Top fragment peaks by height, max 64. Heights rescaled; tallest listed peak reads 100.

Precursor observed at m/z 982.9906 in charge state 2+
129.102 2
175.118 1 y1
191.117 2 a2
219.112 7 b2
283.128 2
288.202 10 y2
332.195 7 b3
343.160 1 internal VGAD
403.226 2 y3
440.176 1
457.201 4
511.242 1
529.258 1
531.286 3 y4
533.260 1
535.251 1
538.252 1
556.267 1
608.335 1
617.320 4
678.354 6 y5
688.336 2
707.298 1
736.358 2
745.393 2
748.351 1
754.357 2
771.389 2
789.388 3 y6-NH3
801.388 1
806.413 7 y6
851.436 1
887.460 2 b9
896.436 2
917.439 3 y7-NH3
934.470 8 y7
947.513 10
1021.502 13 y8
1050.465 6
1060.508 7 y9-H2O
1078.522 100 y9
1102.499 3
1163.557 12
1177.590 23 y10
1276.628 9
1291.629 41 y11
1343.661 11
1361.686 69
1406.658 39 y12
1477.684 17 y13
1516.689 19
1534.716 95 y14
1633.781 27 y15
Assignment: AFIVGADNVGSQQFQDIR [near certain]
PTMs: none; Calculated monoisotopic mass: 1963.9752 Da; Matched intensity: 71%; Backbone bonds with an ion: 16 of 17; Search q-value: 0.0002; Source protein: 60S acidic ribosomal protein P0 (PPAR00522_LOCUS22097, A0A7S0YXH1)

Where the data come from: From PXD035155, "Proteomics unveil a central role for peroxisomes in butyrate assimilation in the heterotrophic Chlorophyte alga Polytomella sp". Sample from Polytomella sp. SAG 198.80. Conditions of this sample: strain: SAG 198.80; material: cells; medium: HBP medium with butyrate (1 gC/L); time: exponential growth phase. Digestion enzyme: trypsin. For these measurements the instrument was Q Exactive HF.